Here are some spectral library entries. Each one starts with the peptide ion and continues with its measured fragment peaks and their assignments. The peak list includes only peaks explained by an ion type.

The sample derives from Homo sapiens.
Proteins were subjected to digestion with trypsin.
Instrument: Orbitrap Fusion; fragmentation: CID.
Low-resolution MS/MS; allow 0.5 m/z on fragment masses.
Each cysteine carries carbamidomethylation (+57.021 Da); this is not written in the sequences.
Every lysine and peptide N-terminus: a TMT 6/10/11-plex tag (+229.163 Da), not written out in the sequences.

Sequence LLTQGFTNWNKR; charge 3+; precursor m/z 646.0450
323.90: 7 y3++
343.37: 12 b1
416.89: 4 y4++
456.40: 11 b2
557.40: 7 b3
626.57: 10 y8++
629.37: 17 y3-NH3
630.33: 5 y3-NH3 isotope
685.50: 7 b4
690.65: 9 y9++
741.05: 30 y10++
742.42: 13 b5
797.72: 52 y11++
889.64: 100 b6
890.59: 54 b6 isotope
Reliability: 99%

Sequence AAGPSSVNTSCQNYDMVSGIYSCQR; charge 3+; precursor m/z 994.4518
463.25: 7 y3
550.22: 32 y4
613.42: 7 b5
700.39: 7 b6
713.24: 100 y5
714.19: 15 y5 isotope
752.45: 9 b13++
799.35: 32 b7
826.34: 10 y6
834.15: 57 b14++
883.37: 45 y7
891.28: 12 b15++
913.40: 23 b8
940.74: 9 y15++
947.81: 11 b16-H2O++
956.74: 24 b16++
970.21: 77 y8
1006.39: 38 b17++
1014.26: 22 b9
1015.31: 6 b9 isotope
1050.19: 7 b18++
1069.43: 42 y9
1078.41: 9 b19++
1101.24: 17 b10
1134.96: 62 b20++
1216.92: 16 b21++
1261.36: 10 b11
1315.37: 12 y11
1316.38: 6 y11 isotope
1389.49: 9 b12
Reliability: 99%